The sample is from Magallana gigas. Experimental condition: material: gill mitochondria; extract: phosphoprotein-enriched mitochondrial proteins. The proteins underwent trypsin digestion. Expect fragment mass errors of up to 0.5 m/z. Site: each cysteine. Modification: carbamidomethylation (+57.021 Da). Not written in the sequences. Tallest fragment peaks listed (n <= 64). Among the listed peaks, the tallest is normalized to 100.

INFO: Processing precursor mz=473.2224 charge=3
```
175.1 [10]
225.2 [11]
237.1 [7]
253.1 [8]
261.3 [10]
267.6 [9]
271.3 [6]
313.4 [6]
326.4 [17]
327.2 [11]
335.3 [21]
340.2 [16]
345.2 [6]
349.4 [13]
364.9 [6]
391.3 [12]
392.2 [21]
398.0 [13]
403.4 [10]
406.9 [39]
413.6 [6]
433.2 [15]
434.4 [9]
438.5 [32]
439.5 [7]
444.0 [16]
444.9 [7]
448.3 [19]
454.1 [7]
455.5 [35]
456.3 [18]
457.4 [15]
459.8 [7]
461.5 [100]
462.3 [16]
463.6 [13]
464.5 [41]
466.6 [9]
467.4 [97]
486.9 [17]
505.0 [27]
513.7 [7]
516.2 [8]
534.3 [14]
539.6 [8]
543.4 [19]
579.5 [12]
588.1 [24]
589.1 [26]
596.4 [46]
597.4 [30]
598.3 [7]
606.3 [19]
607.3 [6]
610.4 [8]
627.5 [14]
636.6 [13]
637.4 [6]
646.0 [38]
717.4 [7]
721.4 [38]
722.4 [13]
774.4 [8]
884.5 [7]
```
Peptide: SHAHTYDTIMNK, 99%
Modified residues: none; Chemical formula: C60H92N18O20S; Precursor error: -0.2 ppm; Matched intensity: 34%; Backbone bonds with an ion: 9 of 11; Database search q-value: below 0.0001; Observed mass: 1416.645 Da; Residues whose order the peaks leave open: S1-H2, A3-H4
Annotation: 225.2 [b2]; 253.1 [y4 2+]; 261.3 [y2]; 267.6 [b5 2+]; 340.2 [b6-H2O 2+]; 349.4 [b6 2+]; 392.2 [y3]; 406.9 [b7 2+]; 433.2 [b4]; 448.3 [b8-H2O 2+]; 467.4 [p-H2O 3+]; 513.7 [b9 2+]; 516.2 [b5-H2O]; 534.3 [b5]; 579.5 [b10 2+]; 606.3 [y5]; 607.3 [y5 isotope]; 636.6 [b11 2+]; 721.4 [y6]; 722.4 [y6 isotope]; 884.5 [y7]